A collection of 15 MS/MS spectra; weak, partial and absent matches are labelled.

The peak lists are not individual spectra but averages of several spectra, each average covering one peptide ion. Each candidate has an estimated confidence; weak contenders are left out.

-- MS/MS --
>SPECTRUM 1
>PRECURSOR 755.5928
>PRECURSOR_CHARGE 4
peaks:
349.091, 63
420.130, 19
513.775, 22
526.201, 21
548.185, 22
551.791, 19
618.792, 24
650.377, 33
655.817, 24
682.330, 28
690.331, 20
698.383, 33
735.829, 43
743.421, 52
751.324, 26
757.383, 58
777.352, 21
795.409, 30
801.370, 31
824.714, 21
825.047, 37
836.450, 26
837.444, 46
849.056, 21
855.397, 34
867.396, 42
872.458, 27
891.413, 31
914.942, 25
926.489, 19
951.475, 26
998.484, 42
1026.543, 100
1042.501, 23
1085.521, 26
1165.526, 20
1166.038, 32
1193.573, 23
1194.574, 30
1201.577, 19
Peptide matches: {"C[Carbamidomethyl]GMAGAAAC[Carbamidomethyl]SSPASHLSWDGIHLTEAAYK": "90%"}
Modified residues: carbamidomethylation on C1 and carbamidomethylation on C9
Formula: C128H195N37O42S3
Monoisotopic mass: 3018.3422 Da
Matched intensity: 36%
What each peak is: 349.091 b3, 998.484 y18++, 867.396 y25+++, 825.047 y23+++ M+1, 1166.038 y21++ M+1, 795.409 y7, 682.330 y6, 751.324 precursor-NH3++++, 1085.521 y20++, 548.185 b6, 777.352 y21+++, 824.714 y23+++, 1165.526 y21++, 420.130 b4, 551.791 y10++

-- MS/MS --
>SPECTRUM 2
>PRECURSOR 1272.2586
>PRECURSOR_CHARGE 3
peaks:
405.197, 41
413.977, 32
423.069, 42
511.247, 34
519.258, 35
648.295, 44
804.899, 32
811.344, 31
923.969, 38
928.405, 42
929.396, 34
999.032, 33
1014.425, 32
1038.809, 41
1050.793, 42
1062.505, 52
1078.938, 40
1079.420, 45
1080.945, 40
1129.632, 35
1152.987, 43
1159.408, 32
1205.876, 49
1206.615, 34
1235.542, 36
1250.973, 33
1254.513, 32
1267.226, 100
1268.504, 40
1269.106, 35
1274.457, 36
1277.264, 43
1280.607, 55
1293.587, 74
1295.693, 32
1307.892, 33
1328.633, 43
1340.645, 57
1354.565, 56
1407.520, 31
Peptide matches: {"AGAPVDQTIATLAAHLEQGDC[Carbamidomethyl]IIDGGNEWYENTER": "60%"}
What each peak is: 1354.565 y11, 648.295 y5, 928.405 y15++, 405.197 y3, 519.258 y4, 511.247 b6, 1014.425 y17++, 811.344 y6

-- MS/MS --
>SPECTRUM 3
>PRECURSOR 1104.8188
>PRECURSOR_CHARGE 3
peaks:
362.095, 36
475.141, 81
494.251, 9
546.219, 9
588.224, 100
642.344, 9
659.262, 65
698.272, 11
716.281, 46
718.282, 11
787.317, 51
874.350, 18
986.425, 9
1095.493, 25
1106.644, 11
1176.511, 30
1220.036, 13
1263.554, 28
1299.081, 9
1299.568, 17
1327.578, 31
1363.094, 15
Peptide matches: {"[Acetyl]-AMDDLAGASSSSSMAAAASSDPSHGWQTVSYPK": "90%"}
Modified residues: acetylation on the N-terminus
Formula: C138H210N38O53S2
Monoisotopic mass: 3311.4347 Da
Matched intensity: 88%
What each peak is: 588.224 b5, 475.141 b4, 659.262 b6, 787.317 b8, 716.281 b7, 362.095 int MDD, 1327.578 y27++, 1176.511 y23++, 1263.554 y25++, 874.350 b9, 1299.568 y26++ M+1, 1363.094 y28++, 1220.036 y24++, 698.272 b7-H2O, 1299.081 y26++, 494.251 y4

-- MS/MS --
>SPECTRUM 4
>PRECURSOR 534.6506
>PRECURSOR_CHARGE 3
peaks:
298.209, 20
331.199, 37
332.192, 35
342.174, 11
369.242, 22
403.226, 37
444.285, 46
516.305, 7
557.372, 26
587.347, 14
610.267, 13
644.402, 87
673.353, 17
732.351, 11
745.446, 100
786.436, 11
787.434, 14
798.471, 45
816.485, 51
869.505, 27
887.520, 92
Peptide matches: {"AFLALAQAATSLLGVR": "99%"}
Modified residues: none
Formula: C73H124N20O20
Monoisotopic mass: 1600.9301 Da
Matched intensity: 92%
What each peak is: 745.446 y7, 887.520 y9, 644.402 y6, 816.485 y8, 444.285 y4, 798.471 y8-H2O, 331.199 y3, 403.226 b4, 332.192 b3, 869.505 y9-H2O, 557.372 y5, 369.242 int LALA, 298.209 int LAL, 587.347 b6, 342.174 int AQAA, 786.436 b8, 516.305 b5

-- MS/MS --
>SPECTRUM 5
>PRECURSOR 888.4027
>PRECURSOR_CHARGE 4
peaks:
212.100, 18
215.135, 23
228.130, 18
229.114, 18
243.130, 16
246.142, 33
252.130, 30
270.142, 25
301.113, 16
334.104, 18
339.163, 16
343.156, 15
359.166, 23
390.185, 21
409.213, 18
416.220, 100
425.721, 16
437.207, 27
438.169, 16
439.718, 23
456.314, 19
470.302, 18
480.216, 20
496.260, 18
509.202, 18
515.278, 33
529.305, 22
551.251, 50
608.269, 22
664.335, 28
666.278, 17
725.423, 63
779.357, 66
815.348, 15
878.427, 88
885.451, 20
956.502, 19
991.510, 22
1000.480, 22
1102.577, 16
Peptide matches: {"DEAGNSQLYQLYFC[Carbamidomethyl]VDAAGDSFVDC[Carbamidomethyl]PVLPSGR": "60%"}
What each peak is: 416.220 y4, 725.423 y7, 529.305 y5, 1000.480 y9, 885.451 y8, 815.348 b8

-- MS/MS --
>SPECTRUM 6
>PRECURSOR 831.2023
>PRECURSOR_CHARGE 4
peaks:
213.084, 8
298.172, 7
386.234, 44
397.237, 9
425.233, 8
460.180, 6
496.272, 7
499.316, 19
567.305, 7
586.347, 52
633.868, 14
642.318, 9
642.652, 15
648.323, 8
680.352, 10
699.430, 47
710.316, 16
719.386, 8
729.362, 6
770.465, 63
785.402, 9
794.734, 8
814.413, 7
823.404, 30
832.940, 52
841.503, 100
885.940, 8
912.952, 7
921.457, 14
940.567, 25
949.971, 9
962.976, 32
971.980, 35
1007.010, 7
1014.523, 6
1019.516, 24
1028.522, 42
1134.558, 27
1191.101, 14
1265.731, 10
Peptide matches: {"C[Carbamidomethyl]AVELHIPTAIHN[Deamidated]LGGSATLPDLVAALSLPAAK": "90%"}
Modified residues: carbamidomethylation on C1 and deamidation on N13
Formula: C148H245N39O45S
Monoisotopic mass: 3320.7802 Da
Matched intensity: 58%
What each peak is: 841.503 y9, 770.465 y8, 586.347 y6, 699.430 y7, 386.234 y4, 823.404 b7, 940.567 y10, 499.316 y5, 710.316 b6, 1265.731 y13, 213.084 int PD, 425.233 int PDLV, 794.734 b23+++, 912.952 b18-H2O++, 298.172 int SLP, 496.272 int PDLVA, 567.305 int PDLVAA, 814.413 b15++, 460.180 b4, 729.362 b13++

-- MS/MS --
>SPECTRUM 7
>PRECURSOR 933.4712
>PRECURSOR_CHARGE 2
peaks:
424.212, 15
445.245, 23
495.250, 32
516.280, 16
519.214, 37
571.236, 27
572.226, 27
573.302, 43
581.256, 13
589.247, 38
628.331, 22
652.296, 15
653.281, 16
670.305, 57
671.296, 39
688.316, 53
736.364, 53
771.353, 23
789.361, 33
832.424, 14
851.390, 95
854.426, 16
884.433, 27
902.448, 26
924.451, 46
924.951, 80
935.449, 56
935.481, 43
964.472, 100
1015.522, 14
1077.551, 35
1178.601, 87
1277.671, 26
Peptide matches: {"ASSGANTVTLLDYGAGNVR": "99%"}
Modified residues: none
Formula: C78H128N24O29
Monoisotopic mass: 1864.9279 Da
Matched intensity: 79%
What each peak is: 964.472 y9, 851.390 y8, 1178.601 y11, 924.951 precursor-NH3++, 670.305 b8-H2O, 688.316 b8, 736.364 y7, 924.451 precursor-H2O++, 573.302 y6, 671.296 b8-NH3, 589.247 b7, 1077.551 y10, 789.361 b9, 884.433 b10-H2O, 571.236 b7-H2O, 572.226 b7-NH3, 902.448 b10, 1277.671 y12, 445.245 y4, 771.353 b9-H2O, 854.426 y17++, 516.280 y5, 1015.522 b11

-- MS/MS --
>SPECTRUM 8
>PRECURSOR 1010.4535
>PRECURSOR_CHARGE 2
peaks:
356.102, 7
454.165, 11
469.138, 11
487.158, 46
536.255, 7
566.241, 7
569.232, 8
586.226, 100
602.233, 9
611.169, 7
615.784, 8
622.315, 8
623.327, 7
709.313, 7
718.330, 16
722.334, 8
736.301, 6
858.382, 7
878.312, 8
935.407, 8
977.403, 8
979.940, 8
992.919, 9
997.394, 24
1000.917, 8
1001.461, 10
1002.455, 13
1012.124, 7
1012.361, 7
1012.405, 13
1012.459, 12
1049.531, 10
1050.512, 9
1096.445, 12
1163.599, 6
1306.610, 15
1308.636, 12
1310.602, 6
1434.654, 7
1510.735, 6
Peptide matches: {"[Acetyl]-AEEDVQPLVC[Carbamidomethyl]DNGTGM[Oxidation]VK": "90%"}
Modified residues: acetylation on the N-terminus, carbamidomethylation on C10 and oxidation on M16
Formula: C82H134N22O33S2
Monoisotopic mass: 2018.8925 Da
Matched intensity: 46%
What each peak is: 586.226 b5, 487.158 b4, 997.394 y9, 1306.610 y12, 1096.445 y10, 469.138 b4-H2O, 722.334 y7, 709.313 y13-NH3++, 1434.654 y13

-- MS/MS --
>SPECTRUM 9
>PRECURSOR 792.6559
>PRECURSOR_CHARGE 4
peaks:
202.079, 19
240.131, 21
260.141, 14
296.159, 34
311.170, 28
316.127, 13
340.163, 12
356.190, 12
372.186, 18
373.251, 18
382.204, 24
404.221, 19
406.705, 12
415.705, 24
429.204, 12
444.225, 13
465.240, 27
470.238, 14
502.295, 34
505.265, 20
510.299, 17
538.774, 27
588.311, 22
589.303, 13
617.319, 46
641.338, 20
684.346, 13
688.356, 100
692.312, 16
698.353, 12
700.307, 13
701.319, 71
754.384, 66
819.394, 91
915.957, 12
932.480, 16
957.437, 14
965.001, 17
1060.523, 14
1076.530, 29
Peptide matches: {"[Acetyl]-AMKPAAAAPPTPAAAHSVFVYGSLMADEVVR": "85%", "AMK[Acetyl]PAAAAPPTPAAAHSVFVYGSLMADEVVR": "5%"}
Modified residues: acetylation on the N-terminus
Formula: C142H223N37O41S2
Monoisotopic mass: 3166.5944 Da
Matched intensity: 57%
What each peak is, assuming the first: 688.356 y6, 819.394 y7, 754.384 b8, 617.319 y5, 296.159 int PPT, 502.295 y4, 1076.530 y10, 311.170 int PAAA, 538.774 y10++, 382.204 int PAAAA, 240.131 int PAA, 373.251 y3, 965.001 b20++, 932.480 y8, 260.141 int MK, 470.238 b4

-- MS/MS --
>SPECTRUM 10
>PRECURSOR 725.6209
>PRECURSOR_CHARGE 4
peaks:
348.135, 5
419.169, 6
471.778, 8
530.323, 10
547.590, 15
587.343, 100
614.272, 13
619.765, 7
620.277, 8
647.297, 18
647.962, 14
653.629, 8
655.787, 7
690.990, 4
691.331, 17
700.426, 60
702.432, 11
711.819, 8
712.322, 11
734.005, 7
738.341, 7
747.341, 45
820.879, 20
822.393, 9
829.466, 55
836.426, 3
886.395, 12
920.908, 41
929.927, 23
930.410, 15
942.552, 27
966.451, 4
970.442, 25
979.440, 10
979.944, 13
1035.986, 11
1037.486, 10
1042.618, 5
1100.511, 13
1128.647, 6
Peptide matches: {"ASSVHRPTNDEDIAFMSVIELGELIR": "90%"}
Modified residues: none
Formula: C125H203N35O42S
Monoisotopic mass: 2898.4546 Da
Matched intensity: 75%
What each peak is: 587.343 y5, 700.426 y6, 829.466 y7, 747.341 b14++, 920.908 b17-H2O++, 942.552 y8, 970.442 b18-H2O++, 820.879 b15++, 547.590 b15+++, 1100.511 b20++, 979.944 b18++ M+1, 886.395 b16++, 712.322 b13++ M+1, 1035.986 b19++, 530.323 y4, 979.440 b18++, 711.819 b13++, 620.277 b17+++, 471.778 y8++, 738.341 b14-H2O++, 734.005 b20+++, 1128.647 y10, 690.990 b19+++, 836.426 b8

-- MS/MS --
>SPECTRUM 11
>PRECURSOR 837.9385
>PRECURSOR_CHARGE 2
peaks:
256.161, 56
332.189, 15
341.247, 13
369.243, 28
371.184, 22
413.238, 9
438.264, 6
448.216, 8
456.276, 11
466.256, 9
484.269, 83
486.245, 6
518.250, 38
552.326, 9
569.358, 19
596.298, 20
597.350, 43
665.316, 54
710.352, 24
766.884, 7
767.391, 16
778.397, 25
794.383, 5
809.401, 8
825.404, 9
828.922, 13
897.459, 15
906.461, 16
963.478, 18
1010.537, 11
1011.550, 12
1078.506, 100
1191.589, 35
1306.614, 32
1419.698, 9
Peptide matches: {"AALLDIN[Deamidated]GQIFADQGK": "99%"}
Modified residues: deamidation on N7
Formula: C74H119N19O25
Monoisotopic mass: 1673.8625 Da
Matched intensity: 89%
What each peak is: 1078.506 y10, 484.269 b5, 256.161 b3, 665.316 y6, 597.350 b6, 518.250 y5, 1191.589 y11, 1306.614 y12, 369.243 b4, 778.397 y7, 710.352 y13++, 596.298 y11++, 569.358 a6, 963.478 y9, 906.461 y8, 897.459 b9, 332.189 y3, 341.247 a4, 828.922 precursor-H2O++, 1011.550 b10 M+1, 1010.537 b10, 456.276 a5, 1419.698 y13, 413.238 int ALLD, 466.256 b5-H2O, 766.884 y14++

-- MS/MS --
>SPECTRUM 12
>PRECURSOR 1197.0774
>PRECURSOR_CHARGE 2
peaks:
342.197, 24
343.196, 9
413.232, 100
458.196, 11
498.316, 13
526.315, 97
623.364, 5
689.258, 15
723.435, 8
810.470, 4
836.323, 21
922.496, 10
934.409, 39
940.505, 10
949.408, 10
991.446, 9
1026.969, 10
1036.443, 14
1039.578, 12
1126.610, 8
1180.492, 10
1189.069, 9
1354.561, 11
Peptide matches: {"DILAIPVSMVSSGSSIFC[Carbamidomethyl]AGTGSH": "99%"}
Modified residues: carbamidomethylation on C18
Formula: C102H165N27O35S2
Monoisotopic mass: 2392.1403 Da
Matched intensity: 91%
What each peak is: 413.232 b4, 526.315 b5, 934.409 y19++, 342.197 b3, 836.323 y8, 689.258 y7, 1036.443 y10, 498.316 a5, 1039.578 b10, 1354.561 y14, 458.196 y5, 949.408 y9, 922.496 b9-H2O, 1180.492 y12, 940.505 b9, 343.196 b3 M+1, 1126.610 b11, 623.364 b6

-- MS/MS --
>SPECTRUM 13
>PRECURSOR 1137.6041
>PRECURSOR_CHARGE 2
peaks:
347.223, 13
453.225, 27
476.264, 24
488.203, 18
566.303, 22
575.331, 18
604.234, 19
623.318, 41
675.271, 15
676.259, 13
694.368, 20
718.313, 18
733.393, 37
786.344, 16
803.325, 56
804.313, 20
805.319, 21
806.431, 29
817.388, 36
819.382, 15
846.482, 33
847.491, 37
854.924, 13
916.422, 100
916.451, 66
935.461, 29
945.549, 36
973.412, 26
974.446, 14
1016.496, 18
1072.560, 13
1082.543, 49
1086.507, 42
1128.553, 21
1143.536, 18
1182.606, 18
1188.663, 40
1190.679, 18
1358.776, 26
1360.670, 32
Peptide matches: {"AMADSQAQLGIGSVVLGTVESLK": "99%"}
Modified residues: none
Formula: C97H168N26O34S
Monoisotopic mass: 2273.1937 Da
Matched intensity: 45%
What each peak is: 916.422 b9, 803.325 b8, 1086.507 b11, 1188.663 y12, 733.393 y7, 945.549 y9, 846.482 y8, 973.412 b10, 1358.776 y14, 476.264 y4, 604.234 b6, 1143.536 b12, 575.331 y5, 675.271 b7, 347.223 y3

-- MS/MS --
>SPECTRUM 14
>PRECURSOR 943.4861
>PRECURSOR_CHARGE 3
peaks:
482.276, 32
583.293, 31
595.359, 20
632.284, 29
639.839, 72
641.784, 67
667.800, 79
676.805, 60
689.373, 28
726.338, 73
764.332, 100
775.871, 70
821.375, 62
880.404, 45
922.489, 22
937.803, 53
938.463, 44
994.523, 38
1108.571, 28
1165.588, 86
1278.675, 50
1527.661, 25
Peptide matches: {"DINHGETIWNTAVVIGNN[Deamidated]GNIIGIHR": "60%", "DINHGETIWNTAVVIGNNGN[Deamidated]IIGIHR": "25%"}
What each peak is, assuming the first: 1165.588 y11, 667.800 b12-H2O++, 726.338 b13++, 639.839 y12++, 775.871 b14++, 676.805 b12++, 937.803 precursor-NH3+++, 1278.675 y12, 880.404 b8, 994.523 y9, 482.276 y4, 583.293 y11++, 632.284 b11-H2O++, 1108.571 y10, 689.373 y13++, 595.359 y5

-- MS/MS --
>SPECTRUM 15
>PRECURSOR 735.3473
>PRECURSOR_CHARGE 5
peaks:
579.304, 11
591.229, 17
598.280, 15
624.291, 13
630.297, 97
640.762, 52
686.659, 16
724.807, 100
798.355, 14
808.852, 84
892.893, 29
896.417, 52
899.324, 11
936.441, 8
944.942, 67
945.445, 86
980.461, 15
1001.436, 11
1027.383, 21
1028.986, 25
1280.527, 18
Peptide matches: {"AHDEGDHHQPGVPAPAPAPPVAVDTHAHHQEGEHK": "90%"}
Modified residues: none
Formula: C158H230N52O51
Monoisotopic mass: 3671.7003 Da
Matched intensity: 93%
What each peak is: 724.807 b14++, 630.297 y17+++, 945.445 y17++ M+1, 808.852 b16++, 944.942 y17++, 896.417 y16++, 640.762 b12++, 892.893 b18++, 1028.986 y19++, 1027.383 b9, 1280.527 b12, 591.229 b11++, 980.461 y18++, 798.355 y14++, 899.324 b8, 1001.436 y8, 579.304 int PPVAVD

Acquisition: Sample organism: Zea mays. Ions fragmented via CID.